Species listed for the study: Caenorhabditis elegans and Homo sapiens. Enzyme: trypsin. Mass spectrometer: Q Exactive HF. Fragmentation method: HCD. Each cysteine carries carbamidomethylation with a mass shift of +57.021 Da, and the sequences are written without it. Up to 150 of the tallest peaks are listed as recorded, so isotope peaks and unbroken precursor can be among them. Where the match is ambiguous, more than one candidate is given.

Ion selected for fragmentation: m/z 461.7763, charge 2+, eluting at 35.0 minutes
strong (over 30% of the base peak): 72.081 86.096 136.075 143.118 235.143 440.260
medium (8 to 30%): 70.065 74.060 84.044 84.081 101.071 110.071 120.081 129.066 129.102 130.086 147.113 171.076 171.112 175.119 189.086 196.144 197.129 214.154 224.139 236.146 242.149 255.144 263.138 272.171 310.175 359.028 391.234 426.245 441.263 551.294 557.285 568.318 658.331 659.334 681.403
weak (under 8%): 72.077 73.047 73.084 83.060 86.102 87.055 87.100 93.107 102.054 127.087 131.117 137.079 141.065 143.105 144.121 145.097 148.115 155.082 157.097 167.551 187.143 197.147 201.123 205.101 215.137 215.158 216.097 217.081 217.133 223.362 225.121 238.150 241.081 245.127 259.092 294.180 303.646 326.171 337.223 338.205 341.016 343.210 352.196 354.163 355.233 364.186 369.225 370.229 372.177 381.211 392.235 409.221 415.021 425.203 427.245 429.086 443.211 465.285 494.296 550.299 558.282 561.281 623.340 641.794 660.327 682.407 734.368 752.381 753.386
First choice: QLLQPAPR - 99%
Mods: none | Formula: C41H71N13O11 | Calculated monoisotopic mass: 921.5396 Da | Explained intensity: 33% | Cleavages seen: 6 of 7 | From protein: Complement component 1 Q subcomponent-binding protein, mitochondrial (C1QBP, Q07021) | Neutral mass: 921.538 Da
Peaks accounted for: 70.065: immonium P, 84.044: immonium Q-NH3, 86.096: immonium L/I, 87.100: immonium L/I iso1, 101.071: a(1), 175.119: y(1), 214.154: a(2), 215.158: a(2) iso1, 224.139: b(2)-H2O, 225.121: b(2)-NH3, 242.149: b(2), 255.144: y(2)-NH3, 272.171: y(2), 337.223: b(3)-H2O, 338.205: b(3)-NH3, 343.210: y(3), 355.233: b(3), 440.260: y(4), 441.263: y(4) iso1, 465.285: b(4)-H2O, 551.294: y(5)-NH3, 568.318: y(5), 681.403: y(6), 682.407: y(6) iso1
Likely interfering peptide: VYTMGPPR, charge 2, m/z 460.74; its peaks: 263.138: b(2), 364.186: b(3), 369.225: y(3), 426.245: y(4), 557.285: y(5), 658.331: y(6)